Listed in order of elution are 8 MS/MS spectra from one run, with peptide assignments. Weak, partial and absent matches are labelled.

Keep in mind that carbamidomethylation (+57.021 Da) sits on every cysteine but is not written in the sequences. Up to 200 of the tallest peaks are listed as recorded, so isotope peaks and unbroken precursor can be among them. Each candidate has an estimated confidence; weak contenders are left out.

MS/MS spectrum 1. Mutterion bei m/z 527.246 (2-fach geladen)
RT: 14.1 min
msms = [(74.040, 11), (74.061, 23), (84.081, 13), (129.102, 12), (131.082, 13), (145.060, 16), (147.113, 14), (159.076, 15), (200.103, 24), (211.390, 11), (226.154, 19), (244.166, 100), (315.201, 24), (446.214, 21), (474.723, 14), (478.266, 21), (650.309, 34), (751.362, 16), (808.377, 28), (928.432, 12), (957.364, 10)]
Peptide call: SGTGTGDYAPK
Assignment confidence: confident, 99%
Peak identities:
ion	m/z
y2+	244.166
y6+	650.309
y8+	808.377
y3+	315.201
immonium T	74.061
y9-H2O++	446.214
y4+	478.266
y2-H2O+	226.154
y7+	751.362
b2+	145.060
int(GT)	159.076
y10-H2O++	474.723
y1+	147.113
int(GT-CO)	131.082
immonium K-NH3	84.081
y1-H2O+	129.102

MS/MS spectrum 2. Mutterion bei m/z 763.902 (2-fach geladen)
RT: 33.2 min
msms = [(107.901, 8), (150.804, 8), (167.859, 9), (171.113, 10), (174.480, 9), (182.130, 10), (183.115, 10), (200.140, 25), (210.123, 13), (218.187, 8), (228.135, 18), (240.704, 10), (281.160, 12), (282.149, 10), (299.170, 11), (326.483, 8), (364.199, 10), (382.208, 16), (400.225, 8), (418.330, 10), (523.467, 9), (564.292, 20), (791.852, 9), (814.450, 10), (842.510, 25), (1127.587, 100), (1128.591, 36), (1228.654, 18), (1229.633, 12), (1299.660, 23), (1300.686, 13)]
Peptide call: QVATPSEAQQLAQR
Assignment confidence: probable, 90%
Peak identities:
ion	m/z
y10+	1127.587
y10+ 13C	1128.591
a2+	200.140
y12+	1299.660
y10++	564.292
b2+	228.135
b4-H2O+	382.208
b2-H2O+	210.123
b3-H2O+	281.160
b3+	299.170
y7+	814.450
b3-NH3+	282.149
int(VA)	171.113
b4+	400.225

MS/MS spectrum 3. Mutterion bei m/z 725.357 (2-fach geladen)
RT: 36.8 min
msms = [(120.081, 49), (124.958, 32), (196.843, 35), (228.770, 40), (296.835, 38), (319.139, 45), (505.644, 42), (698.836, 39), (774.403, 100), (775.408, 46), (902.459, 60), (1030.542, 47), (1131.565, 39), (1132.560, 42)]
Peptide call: NGFTQQGQVDLSR
Assignment confidence: probable, 90%
Peak identities:
ion	m/z
y7+	774.403
y8+	902.459
immonium F	120.081
y7+ 13C	775.408
b3+	319.139
y10+ 13C	1132.560
y10+	1131.565

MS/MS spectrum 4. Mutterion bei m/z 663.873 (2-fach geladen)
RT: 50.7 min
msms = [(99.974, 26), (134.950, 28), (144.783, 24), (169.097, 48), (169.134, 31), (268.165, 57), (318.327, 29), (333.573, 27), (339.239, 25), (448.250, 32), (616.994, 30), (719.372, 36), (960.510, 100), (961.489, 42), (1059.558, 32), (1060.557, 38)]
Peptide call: APVVGALVGDSSVR
Assignment confidence: probable, 90%
Peak identities:
ion	m/z
y10+	960.510
b3+	268.165
b2+	169.097
y7+	719.372
y4+	448.250

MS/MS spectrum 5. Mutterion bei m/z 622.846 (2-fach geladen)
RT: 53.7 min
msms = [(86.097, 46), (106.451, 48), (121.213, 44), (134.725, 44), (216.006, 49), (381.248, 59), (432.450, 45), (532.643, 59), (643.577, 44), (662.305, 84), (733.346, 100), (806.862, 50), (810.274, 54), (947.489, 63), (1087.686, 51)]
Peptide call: LALTLAAAESER
Assignment confidence: probable, 90%
Peak identities:
ion	m/z
y7+	733.346
y6+	662.305
y9+	947.489
b4-H2O+	381.248
immonium L/I	86.097

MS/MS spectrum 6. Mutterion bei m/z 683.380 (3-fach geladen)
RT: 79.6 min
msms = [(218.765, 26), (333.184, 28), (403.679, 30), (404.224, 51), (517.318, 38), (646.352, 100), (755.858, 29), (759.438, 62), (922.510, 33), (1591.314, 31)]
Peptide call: LKLFPNIDNAYLELATGR
Assignment confidence: probable, 90%
Peak identities:
ion	m/z
y6+	646.352
y7+	759.438
y4+	404.224
y5+	517.318
y8+	922.510
y3+	333.184

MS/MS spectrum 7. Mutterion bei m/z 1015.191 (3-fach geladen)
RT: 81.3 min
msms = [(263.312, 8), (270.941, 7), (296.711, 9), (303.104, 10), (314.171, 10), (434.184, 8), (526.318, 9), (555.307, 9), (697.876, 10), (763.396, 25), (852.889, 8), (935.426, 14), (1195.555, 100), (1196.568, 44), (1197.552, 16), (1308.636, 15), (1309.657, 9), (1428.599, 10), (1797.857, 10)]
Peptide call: LAELVATQNPADVAALSALPYGDGTIESTR
Assignment confidence: possible, 60%
Peak identities:
ion	m/z
y11+	1195.555
y11+ 13C	1196.568
y7+	763.396
y12+	1308.636
y9+	935.426
b3+	314.171
b5+	526.318

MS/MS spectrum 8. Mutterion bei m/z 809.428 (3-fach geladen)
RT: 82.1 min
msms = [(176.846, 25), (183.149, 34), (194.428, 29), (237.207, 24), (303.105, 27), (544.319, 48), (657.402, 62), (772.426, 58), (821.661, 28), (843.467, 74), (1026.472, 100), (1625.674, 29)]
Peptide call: LAFGHWEGQPLYALADLGIAQR
Assignment confidence: possible, 60%
Peak identities:
ion	m/z
b9+	1026.472
y8+	843.467
y6+	657.402
y7+	772.426
y5+	544.319

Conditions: The study's record names Pseudomonas aeruginosa and Achromobacter xylosoxidans. Proteins were run briefly into SDS-PAGE, excised as a single band, trypsin-digested, and the peptides analysed label-free by LC-MS/MS on a Q Exactive HF. The proteins were cleaved with trypsin. Instrument: Q Exactive HF.